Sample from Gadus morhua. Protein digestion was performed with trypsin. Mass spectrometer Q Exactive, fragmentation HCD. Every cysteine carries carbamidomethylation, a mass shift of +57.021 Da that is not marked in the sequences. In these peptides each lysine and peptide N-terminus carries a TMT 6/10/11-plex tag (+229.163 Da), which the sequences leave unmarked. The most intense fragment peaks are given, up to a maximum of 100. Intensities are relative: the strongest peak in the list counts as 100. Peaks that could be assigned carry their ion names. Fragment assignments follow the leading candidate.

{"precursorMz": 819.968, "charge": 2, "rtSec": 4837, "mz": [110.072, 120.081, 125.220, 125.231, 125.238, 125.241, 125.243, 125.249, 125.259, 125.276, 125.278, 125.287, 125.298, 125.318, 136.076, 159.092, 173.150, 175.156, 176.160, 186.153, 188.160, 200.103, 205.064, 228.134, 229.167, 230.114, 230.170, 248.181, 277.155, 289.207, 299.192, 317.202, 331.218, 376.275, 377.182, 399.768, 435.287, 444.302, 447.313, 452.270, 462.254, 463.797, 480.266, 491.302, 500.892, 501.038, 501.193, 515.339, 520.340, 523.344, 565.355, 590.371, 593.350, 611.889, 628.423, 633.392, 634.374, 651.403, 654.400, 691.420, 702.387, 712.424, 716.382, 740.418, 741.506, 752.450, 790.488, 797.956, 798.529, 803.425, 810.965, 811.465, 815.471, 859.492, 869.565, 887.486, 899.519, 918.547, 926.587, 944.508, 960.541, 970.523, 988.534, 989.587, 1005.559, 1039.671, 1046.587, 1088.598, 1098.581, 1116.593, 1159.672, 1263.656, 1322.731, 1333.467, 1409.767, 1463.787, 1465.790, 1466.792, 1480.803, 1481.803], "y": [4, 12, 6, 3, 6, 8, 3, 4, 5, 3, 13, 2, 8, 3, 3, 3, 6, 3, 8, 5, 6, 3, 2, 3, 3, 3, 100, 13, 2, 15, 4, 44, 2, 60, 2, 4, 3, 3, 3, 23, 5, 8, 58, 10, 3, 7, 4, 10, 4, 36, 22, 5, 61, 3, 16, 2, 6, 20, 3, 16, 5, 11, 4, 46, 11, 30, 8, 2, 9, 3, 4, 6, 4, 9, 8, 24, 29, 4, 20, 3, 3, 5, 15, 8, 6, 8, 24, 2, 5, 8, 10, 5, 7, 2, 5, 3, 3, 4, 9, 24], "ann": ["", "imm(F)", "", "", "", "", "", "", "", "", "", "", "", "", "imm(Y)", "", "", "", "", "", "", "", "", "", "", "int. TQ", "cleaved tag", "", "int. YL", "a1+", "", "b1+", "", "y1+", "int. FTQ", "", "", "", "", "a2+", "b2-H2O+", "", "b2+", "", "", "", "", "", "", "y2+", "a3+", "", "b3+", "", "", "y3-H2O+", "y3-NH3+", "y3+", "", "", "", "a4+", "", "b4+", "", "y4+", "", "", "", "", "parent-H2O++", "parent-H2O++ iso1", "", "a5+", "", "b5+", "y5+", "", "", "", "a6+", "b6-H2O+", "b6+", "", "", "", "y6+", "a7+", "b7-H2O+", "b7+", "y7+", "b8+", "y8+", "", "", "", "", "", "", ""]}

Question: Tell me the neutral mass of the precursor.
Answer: With 1.00728 as the proton mass, (m/z − 1.00728) × 2 = 1637.921 Da.

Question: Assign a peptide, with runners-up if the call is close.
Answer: SYLFFTQFK, confident, 99%

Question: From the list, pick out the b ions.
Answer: b1, b2, b3, b4, b5, b6, b7 and b8.

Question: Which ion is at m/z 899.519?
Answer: Ion y5+ is the peak at m/z 899.519: the last 5 residues (FTQFK), charge 1+.

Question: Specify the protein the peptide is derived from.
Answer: Myeloid-derived growth factor (A0A8C5AA49), residues 23 to 31; it is shared, with other genes numbering 1.

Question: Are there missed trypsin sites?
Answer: There are none.